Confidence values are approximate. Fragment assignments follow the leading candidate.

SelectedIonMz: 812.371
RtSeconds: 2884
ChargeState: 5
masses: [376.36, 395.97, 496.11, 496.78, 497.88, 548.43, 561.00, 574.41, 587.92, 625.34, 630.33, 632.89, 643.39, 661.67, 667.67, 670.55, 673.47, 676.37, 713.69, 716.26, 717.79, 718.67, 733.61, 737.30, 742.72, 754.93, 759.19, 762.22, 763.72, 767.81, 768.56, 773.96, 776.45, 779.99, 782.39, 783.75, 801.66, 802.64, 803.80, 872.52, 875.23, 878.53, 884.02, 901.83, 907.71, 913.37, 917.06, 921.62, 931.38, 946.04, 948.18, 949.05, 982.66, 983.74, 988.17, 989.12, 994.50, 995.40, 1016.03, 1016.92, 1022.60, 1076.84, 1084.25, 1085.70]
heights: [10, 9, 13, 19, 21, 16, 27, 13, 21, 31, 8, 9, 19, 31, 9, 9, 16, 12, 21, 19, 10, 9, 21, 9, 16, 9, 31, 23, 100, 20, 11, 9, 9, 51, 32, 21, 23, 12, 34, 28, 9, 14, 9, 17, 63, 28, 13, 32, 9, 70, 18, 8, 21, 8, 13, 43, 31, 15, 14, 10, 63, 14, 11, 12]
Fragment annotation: 376.36 = y1 +K(tmt); 733.61 = y2 +K(tmt); 625.34 = y7++; 759.19 = y15+++; 907.71 = y19+++; 946.04 = y20+++ +D; 1022.60 = y22+++ +TQ; 574.41 = b4; 661.67 = b5 +S; 994.50 = b7 +FW; 1085.70 = b17++; 643.39 = b5-H2O; 995.40 = b7 M+1
Top candidate: (tmt)-STGVSFWTQDSDENEQEQQS(ph)DTEEGSNK(tmt)K(tmt)
Confidence: 40%
Also possible: (tmt)-STGVSFWTQDS(ph)DENEQEQQSDTEEGSNK(tmt)K(tmt) (confidence 30%); (tmt)-STGVSFWTQDSDENEQEQQSDT(ph)EEGSNK(tmt)K(tmt) (confidence 15%); (tmt)-STGVSFWT(ph)QDSDENEQEQQSDTEEGSNK(tmt)K(tmt) (confidence 10%)
The site of the modification is ambiguous.
Observed mass: 4056.819 Da

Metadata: This sample is of Homo sapiens origin. Conditions of this sample: strain: HEK293T; material: cells; extract: phosphopeptide enrichment (Fe-NTA); fraction: 6. Proteolytic enzyme: trypsin. Run on Orbitrap Fusion Lumos, fragmented with CID. Fragment tolerance: 0.5 m/z.